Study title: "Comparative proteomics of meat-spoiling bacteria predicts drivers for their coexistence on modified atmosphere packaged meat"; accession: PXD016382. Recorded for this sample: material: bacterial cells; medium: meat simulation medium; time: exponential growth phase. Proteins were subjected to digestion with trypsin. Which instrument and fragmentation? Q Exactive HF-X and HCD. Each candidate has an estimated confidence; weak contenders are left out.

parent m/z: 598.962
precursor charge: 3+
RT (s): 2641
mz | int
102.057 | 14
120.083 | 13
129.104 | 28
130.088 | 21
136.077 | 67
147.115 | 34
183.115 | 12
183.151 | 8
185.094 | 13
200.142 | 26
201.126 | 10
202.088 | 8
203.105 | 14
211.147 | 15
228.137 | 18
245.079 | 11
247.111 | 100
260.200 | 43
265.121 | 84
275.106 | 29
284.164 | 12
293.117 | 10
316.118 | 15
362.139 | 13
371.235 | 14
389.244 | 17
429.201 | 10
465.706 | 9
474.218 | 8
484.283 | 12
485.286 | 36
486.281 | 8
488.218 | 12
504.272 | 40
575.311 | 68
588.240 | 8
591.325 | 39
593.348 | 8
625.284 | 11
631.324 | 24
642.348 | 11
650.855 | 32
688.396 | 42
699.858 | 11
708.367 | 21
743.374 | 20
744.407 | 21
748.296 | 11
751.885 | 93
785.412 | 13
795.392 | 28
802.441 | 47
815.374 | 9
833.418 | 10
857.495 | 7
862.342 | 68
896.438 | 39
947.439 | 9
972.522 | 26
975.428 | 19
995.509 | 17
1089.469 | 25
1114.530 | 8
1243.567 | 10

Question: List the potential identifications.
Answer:
#1 EYSDDRNINLADELK | secure, 99%

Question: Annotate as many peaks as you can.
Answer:
- a1+, 102.057
- y1-H2O+, 129.104
- y1-NH3+, 130.088
- imm Y, 136.077
- y1+, 147.115
- int NI-CO, 200.142
- int NI, 228.137
- int DE, 245.079
- y2+, 260.200
- a2+, 265.121
- b2-H2O+, 275.106
- b2+, 293.117
- int ADE, 316.118
- b3-H2O+, 362.139
- y3-H2O+, 371.235
- y3+, 389.244
- int LADE, 429.201
- b8-H2O++, 488.218
- y4+, 504.272
- y5+, 575.311
- y11++, 650.855
- y6+, 688.396
- y12-NH3++, 699.858
- y12++, 708.367
- y13-NH3++, 743.374
- b6-H2O+, 748.296
- y13++, 751.885
- y7-NH3+, 785.412
- y7+, 802.441
- y14++, 833.418
- b7-H2O+, 862.342
- b8-H2O+, 975.428
- b9-H2O+, 1089.469

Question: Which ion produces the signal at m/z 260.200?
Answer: The signal at m/z 260.200 corresponds to y2+, namely the last 2 residues (LK), charge 1+.